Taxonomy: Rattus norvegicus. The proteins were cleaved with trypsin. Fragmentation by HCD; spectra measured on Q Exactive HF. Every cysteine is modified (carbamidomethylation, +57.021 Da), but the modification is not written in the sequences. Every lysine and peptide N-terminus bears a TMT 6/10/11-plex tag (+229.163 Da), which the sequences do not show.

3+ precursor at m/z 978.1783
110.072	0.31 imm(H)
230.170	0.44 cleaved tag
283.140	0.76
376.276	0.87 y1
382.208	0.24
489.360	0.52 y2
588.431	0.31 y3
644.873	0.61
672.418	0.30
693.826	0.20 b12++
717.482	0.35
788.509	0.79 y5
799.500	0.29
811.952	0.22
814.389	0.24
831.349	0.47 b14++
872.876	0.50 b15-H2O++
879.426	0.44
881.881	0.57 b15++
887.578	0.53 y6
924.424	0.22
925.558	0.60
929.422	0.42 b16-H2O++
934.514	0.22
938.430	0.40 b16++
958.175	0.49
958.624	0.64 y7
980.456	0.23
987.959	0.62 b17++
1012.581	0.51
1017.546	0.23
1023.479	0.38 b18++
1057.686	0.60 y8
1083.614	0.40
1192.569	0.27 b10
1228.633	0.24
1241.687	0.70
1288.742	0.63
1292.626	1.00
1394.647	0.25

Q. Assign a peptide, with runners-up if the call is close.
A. LASGFGEDADGHCDTIVAVAEVIK - 99%